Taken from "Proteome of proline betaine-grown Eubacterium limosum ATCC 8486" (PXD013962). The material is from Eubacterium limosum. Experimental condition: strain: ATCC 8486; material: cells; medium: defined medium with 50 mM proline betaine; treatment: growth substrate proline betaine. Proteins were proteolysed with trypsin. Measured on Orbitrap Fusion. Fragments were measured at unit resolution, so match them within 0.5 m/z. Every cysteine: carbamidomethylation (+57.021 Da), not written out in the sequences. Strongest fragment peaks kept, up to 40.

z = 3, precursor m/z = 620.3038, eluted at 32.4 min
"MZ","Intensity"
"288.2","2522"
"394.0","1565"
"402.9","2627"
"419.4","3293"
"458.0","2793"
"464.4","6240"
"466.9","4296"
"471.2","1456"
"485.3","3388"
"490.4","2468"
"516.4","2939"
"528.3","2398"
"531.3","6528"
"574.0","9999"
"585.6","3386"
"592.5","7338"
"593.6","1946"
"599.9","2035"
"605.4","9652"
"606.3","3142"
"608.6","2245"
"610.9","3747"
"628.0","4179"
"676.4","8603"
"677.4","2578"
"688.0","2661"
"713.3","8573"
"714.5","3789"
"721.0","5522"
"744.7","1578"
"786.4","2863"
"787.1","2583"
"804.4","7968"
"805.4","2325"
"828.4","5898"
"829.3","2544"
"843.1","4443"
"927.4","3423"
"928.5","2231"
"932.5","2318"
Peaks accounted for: 288.2 -> y2 +LR; 419.4 -> y3 +M; 490.4 -> y4 +A; 605.4 -> y5 +D; 676.4 -> y6 +A; 804.4 -> y7 +Q; 402.9 -> y7^2; 932.5 -> y8 +Q; 466.9 -> y8^2; 516.4 -> y9^2 +V; 574.0 -> y10^2 +D; 688.0 -> y12^2 +DL; 744.7 -> y13^2 +I; 485.3 -> b4; 713.3 -> b6 +DL; 828.4 -> b7 +D; 927.4 -> b8 +V; 464.4 -> b8^2; 528.3 -> b9^2 +Q; 592.5 -> b10^2 +Q; 628.0 -> b11^2 +A; 721.0 -> b13^2 +DA; 843.1 -> b15^2 +ML; 458.0 -> y8-18^2; 786.4 -> b14^2 or y7-18; 606.3 -> y5+i; 677.4 -> y6+i; 714.5 -> b6+i; 805.4 -> y7+i; 829.3 -> b7+i; 928.5 -> b8+i
Putative peptide: NEQIDLDVQQADAMLR
P(correct): 0.99
Mods: none | Calculated mass: 1857.8891 Da | Mass error: +0.3 ppm | Cleavages seen: 12 of 15 | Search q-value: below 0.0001 | Order not shown by the fragments: N1-Q3, D5-L6